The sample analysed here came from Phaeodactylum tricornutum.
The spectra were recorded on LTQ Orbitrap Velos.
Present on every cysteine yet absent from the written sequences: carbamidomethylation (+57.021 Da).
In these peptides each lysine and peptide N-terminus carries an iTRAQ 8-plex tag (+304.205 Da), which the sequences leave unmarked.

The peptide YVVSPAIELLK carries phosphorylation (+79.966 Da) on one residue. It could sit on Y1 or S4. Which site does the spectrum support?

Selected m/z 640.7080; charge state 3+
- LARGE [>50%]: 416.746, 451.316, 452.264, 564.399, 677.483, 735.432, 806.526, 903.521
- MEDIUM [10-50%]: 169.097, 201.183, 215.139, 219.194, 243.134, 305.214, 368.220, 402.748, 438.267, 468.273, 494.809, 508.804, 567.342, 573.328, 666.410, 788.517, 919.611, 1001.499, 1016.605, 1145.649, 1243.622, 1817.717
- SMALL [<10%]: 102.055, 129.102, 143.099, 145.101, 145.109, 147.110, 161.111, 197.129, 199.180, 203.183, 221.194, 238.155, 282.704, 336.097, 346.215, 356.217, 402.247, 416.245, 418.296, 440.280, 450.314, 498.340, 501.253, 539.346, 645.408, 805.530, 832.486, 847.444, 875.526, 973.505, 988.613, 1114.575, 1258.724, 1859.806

The peptide is YVVS(ph)PAIELLK; the site is S4. b(1) at 468.273, b(2) at 567.342 and b(3) at 666.410 will fit S4 but will not fit Y1.

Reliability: confident, 99%
Peak annotations: {"451.316": "y(1)", "564.399": "y(2)", "282.704": "y(2)^2", "677.483": "y(3)", "806.526": "y(4)", "919.611": "y(5)", "468.273": "b(1)", "567.342": "b(2)", "666.410": "b(3)", "1001.499": "b(6)", "1114.575": "b(7)", "1243.622": "b(8)", "788.517": "y(4)-H2O", "735.432": "b(4)-H3PO4", "832.486": "b(5)-H3PO4", "903.521": "b(6)-H3PO4", "1016.605": "b(7)-H3PO4", "1145.649": "b(8)-H3PO4", "1258.724": "b(9)-H3PO4", "440.280": "a(1)", "539.346": "a(2)", "973.505": "a(6)", "169.097": "int PA", "215.139": "int IE-CO", "243.134": "int IE", "336.097": "int S(ph)PA", "356.217": "int IEL", "102.055": "imm(E)", "305.214": "intact tag"}